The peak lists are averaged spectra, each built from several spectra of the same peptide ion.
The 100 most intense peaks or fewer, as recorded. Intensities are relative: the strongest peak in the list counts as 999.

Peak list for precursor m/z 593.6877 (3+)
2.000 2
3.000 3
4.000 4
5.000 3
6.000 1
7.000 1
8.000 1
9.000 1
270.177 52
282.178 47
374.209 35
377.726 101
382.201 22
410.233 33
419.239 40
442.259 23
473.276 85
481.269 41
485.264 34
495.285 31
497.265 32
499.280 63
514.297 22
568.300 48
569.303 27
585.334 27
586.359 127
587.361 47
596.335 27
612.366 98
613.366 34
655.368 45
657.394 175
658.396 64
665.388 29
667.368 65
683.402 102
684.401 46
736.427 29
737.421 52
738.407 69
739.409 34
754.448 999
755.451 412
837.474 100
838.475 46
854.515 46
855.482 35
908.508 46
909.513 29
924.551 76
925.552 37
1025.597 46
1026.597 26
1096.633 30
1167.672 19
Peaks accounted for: 374.209 y(3)+ +QAR, 473.276 y(4)+ +V, 586.359 y(5)+ +L, 657.394 y(6)+ +A, 377.726 y(7)++ +P, 924.551 y(9)+ +AV, 1096.633 y(11)+ +AT, 1167.672 y(12)+ +A, 270.177 b(3)+ +VAV, 499.280 b(6)+ +ASA, 612.366 b(7)+ +L, 683.402 b(8)+ +A, 754.448 b(9)+ +A, 855.482 b(10)+ +T, 1025.597 b(12)+ +AV, 737.421 y(7)-NH3+, 410.233 b(5)-H2O+, 481.269 b(6)-H2O+, 665.388 b(8)-H2O+, 736.427 b(9)-H2O+, 837.474 b(10)-H2O+, 908.508 b(11)-H2O+, 282.178 int. PAL, 587.361 y(5)+ isotope, 613.366 b(7)+ isotope, 658.396 y(6)+ isotope, 684.401 b(8)+ isotope, 755.451 b(9)+ isotope, 838.475 b(10)-H2O+ isotope, 909.513 b(11)-H2O+ isotope, 925.552 y(9)+ isotope, 1026.597 b(12)+ isotope
ID: VAVASALAATAVPALVQAR
Est. probability: 99%
Elemental formula: C79H139N23O23
Calculated monoisotopic mass: 1778.0414 Da
Share of listed intensity explained: 84%

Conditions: Organism(s): Zea mays. The experiment used CID for fragmentation.